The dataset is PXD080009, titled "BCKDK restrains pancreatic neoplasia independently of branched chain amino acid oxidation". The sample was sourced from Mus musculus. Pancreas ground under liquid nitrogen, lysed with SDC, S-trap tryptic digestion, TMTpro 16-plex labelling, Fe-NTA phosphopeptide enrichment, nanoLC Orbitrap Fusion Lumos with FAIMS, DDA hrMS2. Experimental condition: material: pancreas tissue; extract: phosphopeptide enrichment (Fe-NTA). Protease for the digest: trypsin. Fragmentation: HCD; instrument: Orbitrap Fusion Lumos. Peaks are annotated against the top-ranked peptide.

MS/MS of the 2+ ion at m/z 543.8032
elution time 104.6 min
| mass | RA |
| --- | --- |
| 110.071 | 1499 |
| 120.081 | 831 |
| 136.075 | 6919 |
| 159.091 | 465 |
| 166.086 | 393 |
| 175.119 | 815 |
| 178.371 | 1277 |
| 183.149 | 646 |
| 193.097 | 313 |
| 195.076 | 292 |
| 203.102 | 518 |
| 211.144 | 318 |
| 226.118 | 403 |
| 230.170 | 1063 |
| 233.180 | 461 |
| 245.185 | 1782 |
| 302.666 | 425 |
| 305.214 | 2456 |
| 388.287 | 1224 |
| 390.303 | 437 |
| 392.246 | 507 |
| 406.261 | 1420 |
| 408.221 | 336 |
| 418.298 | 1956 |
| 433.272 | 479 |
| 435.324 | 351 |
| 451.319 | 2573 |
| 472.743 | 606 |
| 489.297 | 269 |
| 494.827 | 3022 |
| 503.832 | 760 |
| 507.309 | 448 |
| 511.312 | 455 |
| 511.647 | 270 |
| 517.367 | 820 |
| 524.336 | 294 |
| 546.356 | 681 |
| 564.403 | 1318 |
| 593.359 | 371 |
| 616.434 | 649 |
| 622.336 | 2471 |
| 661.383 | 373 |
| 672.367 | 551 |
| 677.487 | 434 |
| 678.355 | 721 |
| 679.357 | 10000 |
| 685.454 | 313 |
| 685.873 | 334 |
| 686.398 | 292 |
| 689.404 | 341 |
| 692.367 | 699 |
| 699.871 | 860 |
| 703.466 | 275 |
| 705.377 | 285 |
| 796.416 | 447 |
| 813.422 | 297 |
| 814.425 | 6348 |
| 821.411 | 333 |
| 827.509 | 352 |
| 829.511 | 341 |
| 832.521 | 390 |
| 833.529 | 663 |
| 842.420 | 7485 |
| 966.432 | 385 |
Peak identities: 245.185: y2, 406.261: b1, 507.309: b2, 622.336: b3, 679.357: b4, 842.420: b5, 489.297: b2-H2O, 814.425: a5, 136.075: Y immonium, 305.214: tag ion
Best match: [+304.2071]-TTDGYLL (prob. 85%)
Mods: a TMTpro tag on the N-terminus | Molecular formula: C43[13C]7H80N8[15N]2O16 | Calculated mass: 1085.5929 Da | Mass error: -1.0 ppm | Explained intensity: 53% | Bond coverage: 5 of 6 | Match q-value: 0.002 | Precursor neutral mass: 1085.592 Da | Termini: one end was not made by the enzyme | Order not shown by the fragments: none